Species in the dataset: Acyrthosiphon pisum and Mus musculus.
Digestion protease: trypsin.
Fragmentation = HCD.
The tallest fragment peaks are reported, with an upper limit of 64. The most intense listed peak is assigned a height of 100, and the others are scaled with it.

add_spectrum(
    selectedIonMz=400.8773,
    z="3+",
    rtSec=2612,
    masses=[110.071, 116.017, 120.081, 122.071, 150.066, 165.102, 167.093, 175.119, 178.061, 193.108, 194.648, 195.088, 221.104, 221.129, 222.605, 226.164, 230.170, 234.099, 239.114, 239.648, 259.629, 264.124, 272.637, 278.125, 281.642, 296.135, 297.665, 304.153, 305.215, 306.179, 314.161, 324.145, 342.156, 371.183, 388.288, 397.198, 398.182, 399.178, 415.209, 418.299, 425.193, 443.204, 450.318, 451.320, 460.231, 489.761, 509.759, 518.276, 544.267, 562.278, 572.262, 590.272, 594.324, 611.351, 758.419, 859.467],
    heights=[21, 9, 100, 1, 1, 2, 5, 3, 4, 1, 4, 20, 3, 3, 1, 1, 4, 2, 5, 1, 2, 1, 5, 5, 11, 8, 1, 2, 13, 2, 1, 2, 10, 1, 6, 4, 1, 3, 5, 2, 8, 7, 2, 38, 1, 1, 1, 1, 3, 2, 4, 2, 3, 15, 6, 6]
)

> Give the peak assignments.
451.320 y1 +K(tmtpro); 226.164 y1(2+); 611.351 y2 +C(cam); 306.179 y2(2+); 758.419 y3 +F; 859.467 y4 +T; 342.156 b3 +FGH; 443.204 b4 +T; 590.272 b5 +F; 594.324 y2-NH3; 297.665 y2-NH3(2+); 489.761 y5-H2O(2+); 518.276 y6-H2O(2+); 324.145 b3-H2O; 425.193 b4-H2O; 572.262 b5-H2O; 314.161 a3; 415.209 a4; 562.278 a5; 167.093 internal-GH-CO; 195.088 internal-GH; 221.104 internal-HT-H2O; 239.114 internal-HT; 278.125 internal-GHT-H2O; 296.135 internal-GHT; 110.071 imm(H); 120.081 imm(F); 305.215 cleaved tag

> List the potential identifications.
FGHTFC(cam)K(tmtpro)
Est. probability: 0.90

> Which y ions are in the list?
y1, y2, y3 and y4.

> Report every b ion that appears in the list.
b3, b4 and b5.